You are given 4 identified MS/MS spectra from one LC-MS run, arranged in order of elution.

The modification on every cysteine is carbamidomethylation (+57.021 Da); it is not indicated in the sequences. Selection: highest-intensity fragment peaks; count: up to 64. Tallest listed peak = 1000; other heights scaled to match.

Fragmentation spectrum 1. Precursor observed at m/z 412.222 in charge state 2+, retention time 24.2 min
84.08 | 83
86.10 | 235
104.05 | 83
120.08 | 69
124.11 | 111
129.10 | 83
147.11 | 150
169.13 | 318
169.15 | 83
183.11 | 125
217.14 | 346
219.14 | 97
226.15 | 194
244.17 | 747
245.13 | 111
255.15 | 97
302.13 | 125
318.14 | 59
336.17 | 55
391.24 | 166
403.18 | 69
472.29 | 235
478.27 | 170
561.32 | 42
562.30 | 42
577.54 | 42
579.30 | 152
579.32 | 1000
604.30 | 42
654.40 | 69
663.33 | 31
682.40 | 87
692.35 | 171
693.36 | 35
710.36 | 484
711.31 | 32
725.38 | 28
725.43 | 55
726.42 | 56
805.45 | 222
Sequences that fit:
* LMTSFPK, probability 0.98
Residues the ladder does not order: none
Peak assignments:
- y_1, 147.11
- y_2, 244.17
- y_3, 391.24
- y_4, 478.27
- y_5, 579.32
- y_6, 710.36
- b_2, 245.13
- y_1-H2O, 129.10
- y_2-H2O, 226.15
- y_5-H2O, 561.32
- y_5-NH3, 562.30
- y_6-H2O, 692.35
- a_2, 217.14
- K-NH3 immonium, 84.08
- L/I immonium, 86.10
- M immonium, 104.05
- F immonium, 120.08

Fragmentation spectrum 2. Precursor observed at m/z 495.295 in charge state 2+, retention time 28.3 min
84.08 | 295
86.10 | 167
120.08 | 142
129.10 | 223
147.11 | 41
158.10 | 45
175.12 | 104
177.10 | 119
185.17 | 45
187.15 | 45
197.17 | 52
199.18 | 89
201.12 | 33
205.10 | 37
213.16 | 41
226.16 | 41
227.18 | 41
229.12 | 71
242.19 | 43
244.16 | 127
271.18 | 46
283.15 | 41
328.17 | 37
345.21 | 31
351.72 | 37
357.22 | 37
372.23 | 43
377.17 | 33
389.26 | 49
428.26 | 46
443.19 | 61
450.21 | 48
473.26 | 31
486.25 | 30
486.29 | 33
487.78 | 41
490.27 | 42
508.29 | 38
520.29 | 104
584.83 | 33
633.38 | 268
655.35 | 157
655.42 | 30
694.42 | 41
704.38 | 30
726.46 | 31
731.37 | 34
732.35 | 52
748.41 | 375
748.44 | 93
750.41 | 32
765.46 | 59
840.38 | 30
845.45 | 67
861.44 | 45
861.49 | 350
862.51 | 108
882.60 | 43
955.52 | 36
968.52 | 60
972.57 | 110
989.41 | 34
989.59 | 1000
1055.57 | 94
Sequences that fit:
* KLDLMTIR, probability 0.95
Residues the ladder does not order: T6-I7
Peak assignments:
- y_1, 175.12
- y_3, 389.26
- y_4, 520.29
- y_5, 633.38
- y_6, 748.41
- y_7, 861.49
- b_3, 357.22
- y_3-NH3, 372.23
- prec-H2O^2, 486.29
- prec, 989.59
- K-NH3 immonium, 84.08
- L/I immonium, 86.10

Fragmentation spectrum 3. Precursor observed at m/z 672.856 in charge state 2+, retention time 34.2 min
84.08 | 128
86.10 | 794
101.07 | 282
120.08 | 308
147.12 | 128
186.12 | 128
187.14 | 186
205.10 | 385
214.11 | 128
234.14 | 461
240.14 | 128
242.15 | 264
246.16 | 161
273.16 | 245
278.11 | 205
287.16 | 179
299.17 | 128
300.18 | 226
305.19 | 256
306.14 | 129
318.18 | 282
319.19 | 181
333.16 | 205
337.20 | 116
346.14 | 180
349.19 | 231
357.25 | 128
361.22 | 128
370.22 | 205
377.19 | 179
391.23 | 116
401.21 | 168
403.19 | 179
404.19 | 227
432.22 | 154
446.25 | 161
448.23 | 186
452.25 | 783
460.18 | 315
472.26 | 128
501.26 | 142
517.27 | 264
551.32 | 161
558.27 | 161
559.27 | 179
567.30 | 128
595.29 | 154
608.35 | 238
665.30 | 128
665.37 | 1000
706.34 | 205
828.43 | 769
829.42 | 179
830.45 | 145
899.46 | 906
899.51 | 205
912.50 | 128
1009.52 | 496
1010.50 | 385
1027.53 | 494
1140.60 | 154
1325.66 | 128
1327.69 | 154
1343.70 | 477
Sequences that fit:
* FGIQAYGGVFASK, probability 0.99
Residues the ladder does not order: F1-G2, F10-A11
Peak assignments:
- y_1, 147.12
- y_2, 234.14
- y_4, 452.25
- y_5, 551.32
- y_6, 608.35
- y_7, 665.37
- y_8, 828.43
- y_9, 899.46
- y_10, 1027.53
- y_11, 1140.60
- b_2, 205.10
- b_3, 318.18
- b_5, 517.27
- y_10-H2O, 1009.52
- y_10-NH3, 1010.50
- b_3-H2O, 300.18
- internal YGG, 278.11
- internal GIQ, 299.17
- K-NH3 immonium, 84.08
- L/I immonium, 86.10
- Q immonium, 101.07
- F immonium, 120.08

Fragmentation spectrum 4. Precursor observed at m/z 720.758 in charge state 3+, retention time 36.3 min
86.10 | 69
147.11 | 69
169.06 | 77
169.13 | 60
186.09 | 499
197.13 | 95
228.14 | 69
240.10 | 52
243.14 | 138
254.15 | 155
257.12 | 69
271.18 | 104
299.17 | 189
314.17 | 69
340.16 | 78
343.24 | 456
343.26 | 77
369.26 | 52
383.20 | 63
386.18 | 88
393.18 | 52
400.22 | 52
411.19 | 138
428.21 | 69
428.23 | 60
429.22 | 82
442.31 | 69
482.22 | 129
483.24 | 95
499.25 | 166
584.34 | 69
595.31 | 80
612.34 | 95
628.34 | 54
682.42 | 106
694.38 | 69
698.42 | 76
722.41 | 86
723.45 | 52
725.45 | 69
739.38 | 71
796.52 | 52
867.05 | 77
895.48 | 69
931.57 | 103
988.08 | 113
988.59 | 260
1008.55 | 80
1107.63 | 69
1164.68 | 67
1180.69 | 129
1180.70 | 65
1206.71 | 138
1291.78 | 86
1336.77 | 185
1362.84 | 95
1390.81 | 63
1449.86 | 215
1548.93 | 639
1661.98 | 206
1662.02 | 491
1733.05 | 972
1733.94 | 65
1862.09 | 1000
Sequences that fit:
* ANIEAIVLRPSGLQQQVPVK, probability 0.99
Residues the ladder does not order: A1-N2, P10-S11, G12-Q14, Q15-V17, P18-V19
Peak assignments:
- y_1, 147.11
- y_3, 343.24
- y_6, 698.42
- y_11, 1180.69
- y_12, 1336.77
- y_13, 1449.86
- y_14, 1548.93
- y_15, 1662.02
- y_16, 1733.05
- y_17, 1862.09
- y_18^2, 988.08
- b_2, 186.09
- b_3, 299.17
- b_4, 428.21
- b_5, 499.25
- b_6, 612.34
- b_11, 1164.68
- b_2-NH3, 169.06
- b_4-NH3, 411.19
- b_5-NH3, 482.22
- b_6-NH3, 595.31
- b_7-NH3, 694.38
- a_4, 400.22
- a_6, 584.34
- internal VP-CO, 169.13
- internal VP, 197.13
- internal NI, 228.14
- internal IE, 243.14
- internal QQ, 257.12
- internal VLR, 369.26
- L/I immonium, 86.10
- y_18^2 iso1, 988.59

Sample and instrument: Species: Schistosoma haematobium. Sample conditions: run type: fraction series; strain: Egyptian strain; extract: OFFGEL fraction, trypsin digest; fraction: 23. Cleavage enzyme: trypsin. Tandem mass spectra were obtained on TripleTOF 5600.